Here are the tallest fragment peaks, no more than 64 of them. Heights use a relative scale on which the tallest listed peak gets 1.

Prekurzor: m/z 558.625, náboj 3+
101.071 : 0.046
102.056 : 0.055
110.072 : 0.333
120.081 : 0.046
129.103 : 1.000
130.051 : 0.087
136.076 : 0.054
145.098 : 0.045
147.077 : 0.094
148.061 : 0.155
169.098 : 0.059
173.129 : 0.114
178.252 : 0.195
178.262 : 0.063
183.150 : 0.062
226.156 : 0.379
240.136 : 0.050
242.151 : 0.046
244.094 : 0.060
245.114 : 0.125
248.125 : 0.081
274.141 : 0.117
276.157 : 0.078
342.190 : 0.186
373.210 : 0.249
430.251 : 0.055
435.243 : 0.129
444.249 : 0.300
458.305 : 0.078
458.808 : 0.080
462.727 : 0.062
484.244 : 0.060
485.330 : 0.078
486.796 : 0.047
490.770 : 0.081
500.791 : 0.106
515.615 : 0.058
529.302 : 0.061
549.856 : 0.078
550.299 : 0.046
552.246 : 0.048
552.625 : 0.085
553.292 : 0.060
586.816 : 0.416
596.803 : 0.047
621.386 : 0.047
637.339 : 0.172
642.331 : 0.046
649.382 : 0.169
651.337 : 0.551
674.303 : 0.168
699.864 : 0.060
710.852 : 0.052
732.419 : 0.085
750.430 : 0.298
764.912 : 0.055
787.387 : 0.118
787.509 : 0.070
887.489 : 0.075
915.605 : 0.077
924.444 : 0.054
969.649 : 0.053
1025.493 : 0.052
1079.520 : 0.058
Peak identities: 102.056 = imm(E), 110.072 = imm(H), 130.051 = y1-H2O, 148.061 = y1, 226.156 = internal PK, 276.157 = y2, 342.190 = b3, 373.210 = y3, 435.243 = b8-H2O++, 444.249 = b8++, 462.727 = y8++, 484.244 = y4-H2O, 500.791 = b9++, 529.302 = b10++, 552.625 = precursor-H2O+++, 586.816 = b11++, 621.386 = a6, 642.331 = b12-H2O++, 649.382 = b6, 651.337 = b12++, 674.303 = y6, 699.864 = b13++, 732.419 = b7-H2O, 750.430 = b7, 787.387 = y7, 887.489 = b8, 924.444 = y8, 1025.493 = y9
Leading candidate: RANPPITHLGDEPKE [99%]
Modified residues: none
Explained intensity: 56%
Backbone bonds with an ion: 10 of 14
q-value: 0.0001
Protein: Supervillin (SVIL, O95425)
Protein positions: 1003-1017
Observed mass: 1672.853 Da
Order not fixed by the main ion series: R1-N3, P4-I6

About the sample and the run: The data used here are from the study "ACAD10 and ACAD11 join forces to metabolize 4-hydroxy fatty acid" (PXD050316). This one is from Homo sapiens. The digesting enzyme was Glu-C. The instrument was Orbitrap Fusion Lumos, and the fragmentation method was HCD.